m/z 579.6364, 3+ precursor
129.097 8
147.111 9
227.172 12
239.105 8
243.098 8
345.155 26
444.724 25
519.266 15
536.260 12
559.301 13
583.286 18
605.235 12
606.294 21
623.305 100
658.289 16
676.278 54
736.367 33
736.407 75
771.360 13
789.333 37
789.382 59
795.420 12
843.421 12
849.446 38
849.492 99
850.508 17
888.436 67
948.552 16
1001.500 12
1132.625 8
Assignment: C[+57.0215]ALMEALVLISNQFK
Certainty: secure, 99%
Other contenders: none in contention
Modifications: carbamidomethylation on C1
Precursor error: -7.3 ppm
Intensity explained: 62%
Bond coverage: 8 of 14
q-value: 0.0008
Species: Homo sapiens
Precursor neutral mass: 1735.887 Da
Stretches of unproven order: C1-L3, M4-E5, S11-F14
Peak annotations:
m/z 147.111: y1
m/z 227.172: int. LI
m/z 345.155: b3
m/z 519.266: y4-NH3
m/z 605.235: b5
m/z 606.294: y5-NH3
m/z 623.305: y5
m/z 676.278: b6
m/z 736.407: y6
m/z 771.360: b7-H2O
m/z 849.492: y7
m/z 888.436: b8
m/z 948.552: y8
m/z 1001.500: b9

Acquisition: Sample source (organism): Homo sapiens. Conditions of this sample: strain: induced pluripotent stem cell line 606A1, passage 46; material: cell lysate. enzyme=trypsin. The spectra were recorded on TripleTOF 5600.